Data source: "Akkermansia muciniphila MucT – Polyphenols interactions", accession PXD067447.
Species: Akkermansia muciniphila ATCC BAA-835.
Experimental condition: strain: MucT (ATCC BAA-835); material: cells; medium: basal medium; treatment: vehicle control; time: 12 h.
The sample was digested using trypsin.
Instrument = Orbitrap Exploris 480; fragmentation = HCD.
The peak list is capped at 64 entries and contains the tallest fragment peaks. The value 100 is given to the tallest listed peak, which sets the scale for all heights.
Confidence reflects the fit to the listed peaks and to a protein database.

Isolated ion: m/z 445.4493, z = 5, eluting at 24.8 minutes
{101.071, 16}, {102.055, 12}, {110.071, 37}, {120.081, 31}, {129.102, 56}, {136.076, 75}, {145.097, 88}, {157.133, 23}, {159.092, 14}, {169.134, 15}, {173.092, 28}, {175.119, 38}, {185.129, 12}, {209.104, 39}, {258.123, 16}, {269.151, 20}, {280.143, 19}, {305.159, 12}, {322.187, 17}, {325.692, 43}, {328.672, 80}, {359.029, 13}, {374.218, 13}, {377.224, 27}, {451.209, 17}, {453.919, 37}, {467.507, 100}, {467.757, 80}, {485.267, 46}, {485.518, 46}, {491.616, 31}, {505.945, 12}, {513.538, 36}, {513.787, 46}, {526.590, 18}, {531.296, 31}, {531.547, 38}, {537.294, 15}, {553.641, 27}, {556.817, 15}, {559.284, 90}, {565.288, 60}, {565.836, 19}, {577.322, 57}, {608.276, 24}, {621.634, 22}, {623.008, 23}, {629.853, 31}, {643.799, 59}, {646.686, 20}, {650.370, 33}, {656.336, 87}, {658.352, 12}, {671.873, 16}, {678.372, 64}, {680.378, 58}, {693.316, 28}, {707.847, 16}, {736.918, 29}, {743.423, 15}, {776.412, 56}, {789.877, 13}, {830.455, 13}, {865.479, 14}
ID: TAIAHAWLTEGSGRITINRR
Probability correct: 0.99
PTMs: none; Elemental formula: C96H159N33O28; Calculated monoisotopic mass: 2222.2032 Da; Bonds covered: 10 of 19; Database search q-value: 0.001; Source protein: Small ribosomal subunit protein uS9 (rpsI, B2URH5)
Assigned peaks:
- immonium E, 102.055
- immonium H, 110.071
- a2, 145.097
- immonium W, 159.092
- b2, 173.092
- y1, 175.119
- internal-AHA, 280.143
- internal-IAH, 322.187
- y10³⁺, 377.224
- y12³⁺, 453.919
- y13³⁺, 491.616
- y14³⁺, 553.641
- y10-NH3²⁺, 556.817
- y15³⁺, 577.322
- y16³⁺, 623.008
- y11²⁺, 629.853
- y17³⁺, 646.686
- y12²⁺, 680.378
- y13²⁺, 736.918
- y15²⁺, 865.479
Likely also present: FRNFLPPESAR (3+, m/z 445.24): y5 559.284, b4 565.288, y6 656.336, b5 678.372